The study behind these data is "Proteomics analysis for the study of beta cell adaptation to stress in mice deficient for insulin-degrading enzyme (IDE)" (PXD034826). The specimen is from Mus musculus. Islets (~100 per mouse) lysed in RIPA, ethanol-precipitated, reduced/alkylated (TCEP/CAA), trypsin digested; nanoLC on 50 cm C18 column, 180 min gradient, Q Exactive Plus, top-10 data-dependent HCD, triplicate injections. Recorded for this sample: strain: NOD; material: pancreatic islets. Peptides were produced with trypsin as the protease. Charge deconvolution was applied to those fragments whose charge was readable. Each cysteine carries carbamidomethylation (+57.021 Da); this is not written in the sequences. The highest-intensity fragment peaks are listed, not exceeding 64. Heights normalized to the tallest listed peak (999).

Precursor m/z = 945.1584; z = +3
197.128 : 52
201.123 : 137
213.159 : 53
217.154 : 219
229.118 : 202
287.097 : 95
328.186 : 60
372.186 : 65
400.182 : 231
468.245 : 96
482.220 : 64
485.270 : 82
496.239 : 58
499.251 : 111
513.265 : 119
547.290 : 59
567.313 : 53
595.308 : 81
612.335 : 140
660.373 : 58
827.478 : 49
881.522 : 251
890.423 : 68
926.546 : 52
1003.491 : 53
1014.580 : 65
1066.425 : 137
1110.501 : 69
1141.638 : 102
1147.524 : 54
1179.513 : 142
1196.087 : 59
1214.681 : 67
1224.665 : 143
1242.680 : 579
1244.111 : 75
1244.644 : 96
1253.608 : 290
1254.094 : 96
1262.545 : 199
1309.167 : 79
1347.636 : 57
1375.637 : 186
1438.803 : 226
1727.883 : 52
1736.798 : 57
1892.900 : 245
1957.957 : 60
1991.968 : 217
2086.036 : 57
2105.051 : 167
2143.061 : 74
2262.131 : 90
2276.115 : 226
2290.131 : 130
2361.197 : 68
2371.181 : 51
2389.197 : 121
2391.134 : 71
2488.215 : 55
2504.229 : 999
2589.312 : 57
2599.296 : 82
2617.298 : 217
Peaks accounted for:
217.154	y2
229.118	b2
400.182	b4
513.265	b5
612.335	b6
881.522	b8
1141.638	b10
1242.680	b11
1438.803	b13
1727.883	b16
1957.957	b18
2086.036	b19
2143.061	b20
2290.131	b21
2389.197	b22
2504.229	b23
2617.298	b24
1309.167	b24++
496.239	b5-NH3
595.308	b6-NH3
1224.665	b11-H2O
2371.181	b22-H2O
1244.111	b23-NH3++
2599.296	b24-H2O
201.123	a2
372.186	a4
485.270	a5
1214.681	a11
2262.131	a21
2361.197	a22
2589.312	a24
197.128	internal PV
213.159	internal LV
287.097	internal DGN
328.186	internal VDL
Putative peptide: IDGNLVIRPYTPVSSDDDKGFVDLVV, confident
Molecular formula: C127H201N31O42; Calculated mass: 2832.4545 Da; Mass error: -0.4 ppm; Share of listed intensity explained: 62%; Backbone bonds with an ion: 16 of 25; Source protein: NADH-cytochrome b5 reductase 3 (Cyb5r3, Q9DCN2); Organism: Mus musculus; Specificity: one end was not made by the enzyme